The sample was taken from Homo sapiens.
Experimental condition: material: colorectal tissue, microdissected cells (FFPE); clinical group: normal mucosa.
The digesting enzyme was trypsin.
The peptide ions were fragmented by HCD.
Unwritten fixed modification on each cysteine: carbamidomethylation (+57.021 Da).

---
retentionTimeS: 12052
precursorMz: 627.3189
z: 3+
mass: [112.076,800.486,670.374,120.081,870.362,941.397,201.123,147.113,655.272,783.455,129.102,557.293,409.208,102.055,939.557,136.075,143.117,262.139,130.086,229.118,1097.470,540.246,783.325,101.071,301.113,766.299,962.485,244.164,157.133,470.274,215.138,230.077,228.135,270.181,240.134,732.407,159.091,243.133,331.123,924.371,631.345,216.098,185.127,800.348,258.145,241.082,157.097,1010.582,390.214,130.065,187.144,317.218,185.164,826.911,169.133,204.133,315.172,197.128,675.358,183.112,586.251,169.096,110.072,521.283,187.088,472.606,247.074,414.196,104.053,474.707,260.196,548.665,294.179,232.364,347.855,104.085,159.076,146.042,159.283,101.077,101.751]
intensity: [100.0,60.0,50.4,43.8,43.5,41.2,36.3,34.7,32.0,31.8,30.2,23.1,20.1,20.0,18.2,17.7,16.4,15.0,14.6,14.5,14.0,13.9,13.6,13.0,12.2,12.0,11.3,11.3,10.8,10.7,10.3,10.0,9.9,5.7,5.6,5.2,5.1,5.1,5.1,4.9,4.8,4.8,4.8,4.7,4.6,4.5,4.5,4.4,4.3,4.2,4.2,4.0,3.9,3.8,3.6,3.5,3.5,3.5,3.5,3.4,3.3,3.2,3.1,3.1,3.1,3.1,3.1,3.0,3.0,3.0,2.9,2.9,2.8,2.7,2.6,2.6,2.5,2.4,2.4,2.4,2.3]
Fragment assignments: 147.113 [y1], 262.139 [y2], 409.208 [y3], 540.246 [y4], 655.272 [y5], 783.325 [y6], 870.362 [y7], 941.397 [y8], 939.557 [b8], 470.274 [b8^2], 1010.582 [b9], 129.102 [y1-18], 130.086 [y1-17], 766.299 [y6-17], 924.371 [y8-17], 243.133 [a2], 331.123 [int SQD], 101.071 [Q immonium], 104.053 [M immonium], 120.081 [F immonium]
Peptide call: [+42.0106]-DLDKALLKASQDMFDK [55%]; alternatively DLDKALLK[+42.0106]ASQDMFDK [40%]
Same sequence; the site is what is uncertain.
Protein's organism: Homo sapiens; Observed mass: 1878.935 Da